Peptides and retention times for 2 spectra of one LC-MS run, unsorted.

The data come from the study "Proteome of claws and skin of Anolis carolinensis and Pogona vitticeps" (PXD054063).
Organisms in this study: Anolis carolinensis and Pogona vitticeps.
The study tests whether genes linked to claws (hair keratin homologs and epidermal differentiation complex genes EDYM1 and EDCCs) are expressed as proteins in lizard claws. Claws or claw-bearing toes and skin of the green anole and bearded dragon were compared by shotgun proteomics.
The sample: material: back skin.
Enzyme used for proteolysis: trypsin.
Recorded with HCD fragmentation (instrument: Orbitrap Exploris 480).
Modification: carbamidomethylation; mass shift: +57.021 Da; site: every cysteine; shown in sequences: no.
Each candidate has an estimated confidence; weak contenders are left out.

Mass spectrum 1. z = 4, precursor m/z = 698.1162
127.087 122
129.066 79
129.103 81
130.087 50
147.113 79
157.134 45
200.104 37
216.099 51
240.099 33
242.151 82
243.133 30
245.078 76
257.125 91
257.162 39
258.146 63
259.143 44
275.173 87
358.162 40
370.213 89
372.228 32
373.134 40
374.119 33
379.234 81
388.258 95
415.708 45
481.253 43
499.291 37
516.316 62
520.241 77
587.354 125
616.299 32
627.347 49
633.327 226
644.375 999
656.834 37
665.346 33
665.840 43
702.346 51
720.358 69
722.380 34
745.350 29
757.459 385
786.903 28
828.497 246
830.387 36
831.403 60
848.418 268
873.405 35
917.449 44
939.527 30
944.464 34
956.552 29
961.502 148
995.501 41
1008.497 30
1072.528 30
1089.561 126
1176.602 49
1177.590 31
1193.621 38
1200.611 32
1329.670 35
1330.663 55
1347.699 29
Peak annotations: 147.113: y1 +K; 275.173: y2 +Q; 388.258: y3 +L; 516.316: y4 +Q; 587.354: y5 +A; 644.375: y6 +G; 757.459: y7 +L; 379.234: y7 2+; 828.497: y8 +A; 956.552: y9 +Q; 1329.670: y12 +EDE; 520.241: b4; 633.327: b5 +I; 720.358: b6 +S; 848.418: b7 +Q; 961.502: b8 +L; 481.253: b8 2+; 1089.561: b9 +Q; 1176.602: b10 +S; 1347.699: b11 +K(carb); 917.449: b15 2+; 129.103: y1-H2O; 130.087: y1-NH3; 257.162: y2-H2O; 258.146: y2-NH3; 499.291: y4-NH3; 627.347: y6-NH3; 939.527: y9-NH3; 616.299: b5-NH3; 702.346: b6-H2O; 415.708: b7-H2O 2+; 1072.528: b9-NH3; 1330.663: b11-NH3; 665.840: b11-NH3 2+; 722.380: b12-NH3 2+; 786.903: b13-NH3 2+; 129.066: GA internal; 200.104: QA internal; 216.099: SQ internal; 242.151: QL internal; 243.133: EI internal; 245.078: ED internal; 257.125: GAQ internal; 259.143: SK(carb) internal; 358.162: IED internal; 372.228: SK(carb)I internal; 373.134: DEQ internal; 374.119: EDE internal
Sequences that fit:
#1 KDFEISQLQSK(carb)IEDEQALGAQLQK, 90%
tR = 89.9 min

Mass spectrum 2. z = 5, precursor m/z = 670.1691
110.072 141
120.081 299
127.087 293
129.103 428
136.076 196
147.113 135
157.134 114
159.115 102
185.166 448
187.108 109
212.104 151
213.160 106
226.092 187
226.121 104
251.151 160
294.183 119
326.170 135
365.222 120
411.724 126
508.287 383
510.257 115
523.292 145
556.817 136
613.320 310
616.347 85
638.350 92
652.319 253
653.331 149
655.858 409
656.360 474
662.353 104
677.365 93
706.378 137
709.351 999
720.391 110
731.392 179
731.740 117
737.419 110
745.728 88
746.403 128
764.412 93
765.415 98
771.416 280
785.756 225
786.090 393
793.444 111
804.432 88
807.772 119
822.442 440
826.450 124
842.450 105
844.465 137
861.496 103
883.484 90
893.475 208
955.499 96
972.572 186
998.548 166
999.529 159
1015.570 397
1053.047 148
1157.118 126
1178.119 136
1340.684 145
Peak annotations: 147.113: y1 +K; 294.183: y2 +F; 365.222: y3 +A; 523.292: y5 +SA; 652.319: y6 +E; 709.351: y7 +G; 822.442: y8 +L; 411.724: y8 2+; 893.475: y9 +A; 745.728: y21 3+; 251.151: b2 +LH; 731.392: b6; 844.465: b7 +L; 1015.570: b8 +K(carb); 508.287: b8 2+; 556.817: b9 2+ +P; 677.365: b17 3+; 1178.119: b20 2+ +PLD; 785.756: b20 3+; 842.450: b22 3+ +VA; 129.103: y1-H2O; 804.432: y8-H2O; 826.450: b7-H2O; 998.548: b8-NH3; 326.170: PLD internal; 510.257: PSPLD internal; 110.072: imm H; 120.081: imm F; 786.090: b20 3+ iso1
Sequences that fit:
#1 LHLTEHLK(carb)PPFFDVKPSPLDVALGESAAFK, 90%
tR = 94.5 min